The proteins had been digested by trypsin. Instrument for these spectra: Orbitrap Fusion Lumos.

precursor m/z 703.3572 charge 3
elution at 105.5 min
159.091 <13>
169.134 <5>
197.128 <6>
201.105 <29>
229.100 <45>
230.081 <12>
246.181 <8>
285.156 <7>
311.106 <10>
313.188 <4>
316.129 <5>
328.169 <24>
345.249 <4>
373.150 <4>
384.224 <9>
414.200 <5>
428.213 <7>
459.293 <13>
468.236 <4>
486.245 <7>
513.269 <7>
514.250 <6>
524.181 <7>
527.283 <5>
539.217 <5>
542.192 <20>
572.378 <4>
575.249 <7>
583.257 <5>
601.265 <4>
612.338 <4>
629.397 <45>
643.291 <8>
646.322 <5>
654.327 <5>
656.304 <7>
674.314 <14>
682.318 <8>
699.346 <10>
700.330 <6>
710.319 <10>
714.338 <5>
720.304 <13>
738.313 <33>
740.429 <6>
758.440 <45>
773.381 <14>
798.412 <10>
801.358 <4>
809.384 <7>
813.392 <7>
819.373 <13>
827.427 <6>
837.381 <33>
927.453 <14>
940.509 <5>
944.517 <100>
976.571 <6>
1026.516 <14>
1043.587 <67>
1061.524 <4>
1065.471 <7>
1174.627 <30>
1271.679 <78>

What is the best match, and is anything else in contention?
  YM[+15.9949]SSGPVVPMVWEGLNVVK, probability 99%

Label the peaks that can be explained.
y8 (944.52), y11 (1271.68), y9 (1043.59), y7 (758.44), y6 (629.40), internal PM (229.10), b8 (837.38), b7 (738.31), y10 (1174.63), internal PM-CO (201.11), internal VPM (328.17), b5 (542.19), b7-CH4SO (674.31), b8-CH4SO (773.38), imm W (159.09), b7-H2O (720.30), b8-H2O (819.37), y4 (459.29), b2 (311.11), a7 (710.32), internal GLNV (384.22), internal PMVWE (643.29), y2 (246.18), a8 (809.38), internal GLN (285.16), b5-H2O (524.18), b6-CH4SO (575.25), b10 (1065.47), y7-H2O (740.43), internal PMVW (514.25), internal PV (197.13), internal PV-CO (169.13), internal EGLN (414.20), internal WE (316.13), y5 (572.38), internal NVV (313.19), y3 (345.25), internal WEG (373.15)

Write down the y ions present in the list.
y2, y3, y4, y5, y6, y7, y8, y9, y10 and y11.